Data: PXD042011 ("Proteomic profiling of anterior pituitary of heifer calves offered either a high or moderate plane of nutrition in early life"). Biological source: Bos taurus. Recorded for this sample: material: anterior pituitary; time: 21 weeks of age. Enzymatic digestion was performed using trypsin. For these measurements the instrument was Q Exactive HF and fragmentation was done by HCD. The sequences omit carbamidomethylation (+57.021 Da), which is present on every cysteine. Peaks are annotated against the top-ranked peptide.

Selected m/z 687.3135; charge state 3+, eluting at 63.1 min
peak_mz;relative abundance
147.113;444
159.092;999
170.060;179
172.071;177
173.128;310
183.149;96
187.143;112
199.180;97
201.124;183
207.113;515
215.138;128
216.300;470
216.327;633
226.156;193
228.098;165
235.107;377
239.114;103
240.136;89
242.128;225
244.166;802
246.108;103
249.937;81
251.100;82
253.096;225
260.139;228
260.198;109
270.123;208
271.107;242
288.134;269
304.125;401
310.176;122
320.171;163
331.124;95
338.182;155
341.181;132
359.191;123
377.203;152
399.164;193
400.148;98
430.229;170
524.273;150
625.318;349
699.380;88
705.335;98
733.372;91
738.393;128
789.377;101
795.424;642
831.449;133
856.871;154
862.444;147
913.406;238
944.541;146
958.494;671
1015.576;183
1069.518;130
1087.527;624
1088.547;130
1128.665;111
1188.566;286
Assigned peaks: y1 at 147.113 | y2 at 310.176 | y13++ at 856.871 | y14++ at 913.406 | b2 at 235.107 | a2 at 207.113
Proposed peptide: YALSQDVCTYRDFMYK (confidence 90%)
Modifications: only the fixed ones
Formula: C92H134N22O28S2
Mass error: +0.4 ppm
Bonds covered: 4 of 15
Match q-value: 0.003
Precursor neutral mass: 2058.919 Da
Residues whose order the peaks leave open: Y1-A2, S4-M14
Looks chimeric with: WTEYGLTFTEK [z=2] - b2 at 288.134 | y3 at 377.203 | y4 at 524.273 | y5 at 625.318 | y7 at 795.424 | y9 at 1087.527